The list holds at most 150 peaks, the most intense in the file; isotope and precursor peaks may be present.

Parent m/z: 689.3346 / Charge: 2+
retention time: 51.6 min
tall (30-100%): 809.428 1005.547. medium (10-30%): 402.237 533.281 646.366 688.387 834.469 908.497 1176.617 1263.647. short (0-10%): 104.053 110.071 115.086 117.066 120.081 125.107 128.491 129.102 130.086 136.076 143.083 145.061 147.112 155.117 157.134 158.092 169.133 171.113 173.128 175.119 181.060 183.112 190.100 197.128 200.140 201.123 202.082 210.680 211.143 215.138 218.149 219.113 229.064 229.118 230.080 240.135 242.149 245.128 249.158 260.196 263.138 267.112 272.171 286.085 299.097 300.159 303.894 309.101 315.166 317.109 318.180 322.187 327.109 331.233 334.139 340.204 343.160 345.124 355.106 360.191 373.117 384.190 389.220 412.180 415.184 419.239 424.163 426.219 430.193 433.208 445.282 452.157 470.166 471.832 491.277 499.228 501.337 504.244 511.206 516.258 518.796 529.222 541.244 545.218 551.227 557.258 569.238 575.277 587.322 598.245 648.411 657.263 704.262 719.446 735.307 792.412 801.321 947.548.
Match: MN(-nh3)GSPVYLNPFR
Estimated confidence: 0.50
Lower-ranked matches: none found
Assignments:
y6 809.428
y8 1005.547
y7 908.497
y5 646.366
y4 533.281
y3 419.239
b4-H2O 355.106
b3 286.085
int(PV-CO) 169.133
b2 229.064
y4-NH3 516.258
b5-H2O 452.157
b4 373.117
b6 569.238
a4 345.124
b5 470.166
int(PV) 197.128
int(PVY) 360.191
y1 175.119
a6 541.244
int(PVYLN) 587.322
immonium Y 136.076
b6-H2O 551.227
int(VY) 263.138
y2 322.187
immonium F 120.081
int(PF) 245.128
int(GS) 145.061
y1-NH3 158.092
int(GS-CO) 117.066
immonium M 104.053

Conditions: The material is from Polytomella sp. SAG 198.80. Recorded for this sample: strain: SAG 198.80; material: cells; medium: HAP medium with acetate (1 gC/L); time: exponential growth phase. Enzymatic digestion was performed using trypsin. Data acquired on Q Exactive HF.